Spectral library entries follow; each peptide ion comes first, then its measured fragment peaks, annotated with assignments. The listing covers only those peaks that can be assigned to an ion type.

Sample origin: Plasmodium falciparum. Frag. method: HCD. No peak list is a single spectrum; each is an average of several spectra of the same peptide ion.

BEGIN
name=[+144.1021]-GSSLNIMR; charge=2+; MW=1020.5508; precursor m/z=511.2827
mass/charge	INTENSITY	assignment
603.322	1000	b5
716.407	359	b6
820.435	323	y7
502.278	274	prec-H2O(2+)
471.268	180	b4-H2O
533.286	173	y4
733.402	155	y6
646.371	140	y5
358.185	115	b3-H2O
489.281	101	b4
175.119	85	y1
158.092	83	y1-NH3
145.109	82	intact tag
847.445	82	b7
461.284	73	a4
688.412	73	a6
575.326	63	a5
376.196	61	b3
348.199	52	a3
516.259	50	y4-NH3
306.159	49	y2
END
Estimated confidence: 0.99

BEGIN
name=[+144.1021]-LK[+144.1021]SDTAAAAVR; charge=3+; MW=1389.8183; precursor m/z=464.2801
mass/charge	INTENSITY	assignment
366.728	1000	b4(2+)
659.383	546	y7
487.299	350	y5
175.119	324	y1
558.335	243	y6
416.262	224	y4
488.290	218	b7(2+)
452.771	192	b6(2+)
567.322	189	y10(2+)
458.276	176	prec-H2O(3+)
523.807	133	b8(2+)
408.247	126	b5-H2O(2+)
145.108	115	intact tag
417.252	107	b5(2+)
158.092	92	y1-NH3
443.765	76	b6-H2O(2+)
345.224	74	y3
475.263	62	internal K[+144.1021]SD
861.442	53	y9
END
Estimated confidence: 0.99

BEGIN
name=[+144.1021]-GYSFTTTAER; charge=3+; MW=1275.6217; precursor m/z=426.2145
mass/charge	INTENSITY	assignment
434.217	1000	b3-H2O
452.228	835	b3
175.119	795	y1
476.248	705	y4
375.200	674	y3
365.196	443	b2
577.297	398	y5
202.131	396	b1
424.233	325	a3
337.201	295	a2
304.163	237	y2
571.302	237	a4
581.286	211	b4-H2O
599.297	193	b4
158.093	152	y1-NH3
682.334	151	b5-H2O
173.093	149	internal TA
287.136	148	y2-NH3
136.076	137	imm Y
678.345	122	y6
145.108	120	intact tag
174.135	106	a1
358.173	103	y3-NH3
201.088	101	internal AE
END
Estimated confidence: 0.99

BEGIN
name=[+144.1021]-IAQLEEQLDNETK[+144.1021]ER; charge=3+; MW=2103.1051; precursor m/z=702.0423
mass/charge	INTENSITY	assignment
457.290	1000	b3
460.750	846	y6(2+)
145.109	809	intact tag
570.374	564	b4
699.417	514	b5
175.119	467	y1
920.493	462	y6
1035.520	378	y7
923.968	351	y14(2+)
200.103	339	internal AQ
677.408	331	y4
696.370	316	prec-NH3(3+)
258.194	298	b1
828.460	286	b6
313.187	222	internal AQL
1148.604	212	y8
230.198	207	a1
824.421	199	y12(2+)
429.294	196	a3
339.207	187	y4(2+)
630.323	166	y9-NH3(2+)
258.109	166	internal EQ
243.134	165	internal LE
329.231	158	b2
402.247	158	internal K[+144.1021]E
956.519	154	b7
767.877	146	y11(2+)
696.039	142	prec-H2O(3+)
574.806	136	y8(2+)
638.835	131	y9(2+)
240.098	128	internal EQ-H2O
452.237	128	y6-NH3(2+)
576.360	125	y3
END
Estimated confidence: 0.99

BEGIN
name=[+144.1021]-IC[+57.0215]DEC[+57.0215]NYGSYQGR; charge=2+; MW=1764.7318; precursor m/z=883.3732
mass/charge	INTENSITY	assignment
533.252	1000	b3
145.109	644	intact tag
667.317	433	y6
1233.495	412	y10
1104.454	327	y9
662.296	315	b4
258.194	271	b1
136.076	262	imm Y
944.423	247	y8
830.382	245	y7
936.369	236	b6
175.119	231	y1
230.199	215	a1
874.862	163	prec-NH3(2+)
523.264	146	y4
418.225	142	b2
360.200	142	y3
232.141	136	y2
610.294	123	y5
822.326	112	b5
158.093	111	y1-NH3
927.397	79	y8-NH3
1099.434	74	b7
874.370	73	prec-H2O(2+)
634.301	70	a4
405.108	65	internal C[+57.0215]DE
794.332	54	a5
390.231	53	a2
506.237	41	y4-NH3
276.065	37	internal C[+57.0215]D
813.357	36	y7-NH3
END
Estimated confidence: 0.99

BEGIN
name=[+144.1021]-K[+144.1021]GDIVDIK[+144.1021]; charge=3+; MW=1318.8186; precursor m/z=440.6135
mass/charge	INTENSITY	assignment
295.181	1000	b3(2+)
404.299	832	y2
291.215	636	y1
519.326	406	y3
589.355	297	b3
458.771	226	b6(2+)
618.394	156	y4
145.108	133	intact tag
731.479	120	y5
702.440	98	b4
209.156	90	b1(2+)
237.667	86	b2(2+)
END
Estimated confidence: 0.99